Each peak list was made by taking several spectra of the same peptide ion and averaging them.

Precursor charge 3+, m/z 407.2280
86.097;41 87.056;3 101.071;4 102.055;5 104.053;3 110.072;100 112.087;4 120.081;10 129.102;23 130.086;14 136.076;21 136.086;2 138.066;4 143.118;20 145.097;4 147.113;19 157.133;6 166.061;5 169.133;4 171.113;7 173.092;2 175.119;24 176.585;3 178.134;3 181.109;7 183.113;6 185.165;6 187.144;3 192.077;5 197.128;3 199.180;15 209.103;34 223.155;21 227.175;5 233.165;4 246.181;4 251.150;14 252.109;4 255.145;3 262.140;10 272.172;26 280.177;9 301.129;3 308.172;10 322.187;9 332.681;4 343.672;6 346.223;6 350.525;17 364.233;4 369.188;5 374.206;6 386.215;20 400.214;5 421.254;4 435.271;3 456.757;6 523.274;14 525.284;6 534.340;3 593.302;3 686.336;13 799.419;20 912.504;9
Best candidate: VAHILYHNPR, high, 99%
PTMs: none | Molecular formula: C56H86N18O13 | Calculated mass: 1218.6622 Da | Explained intensity: 77% | Bonds covered: 9 of 9 | Protein: HTH-type transcriptional repressor CsqR (csqR, P32144) | Organism: Escherichia coli | Order taken from the database: none
What each peak is: immonium L/I at 86.097, immonium N at 87.056, immonium H at 110.072, immonium R-NH3 at 112.087, immonium Y at 136.076, a2 at 143.118, b2 at 171.113, y1 at 175.119, int AH-CO at 181.109, int IL-CO at 199.180, int AH at 209.103, int HI-CO at 223.155, int IL at 227.175, int HI at 251.150, int HN at 252.109, y2-NH3 at 255.145, y4++ at 262.140, y2 at 272.172, a3 at 280.177, int YH at 301.129, b3 at 308.172, int AHI at 322.187, y5++ at 343.672, y8+++ at 350.525, int HIL at 364.233, y3-NH3 at 369.188, y9+++ at 374.206, y3 at 386.215, y6++ at 400.214, b4 at 421.254, int AHIL at 435.271, y7++ at 456.757, y4 at 523.274, y8++ at 525.284, b5 at 534.340, y5 at 686.336, y6 at 799.419, y7 at 912.504

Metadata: The material is from Escherichia coli. Fragmentation | HCD.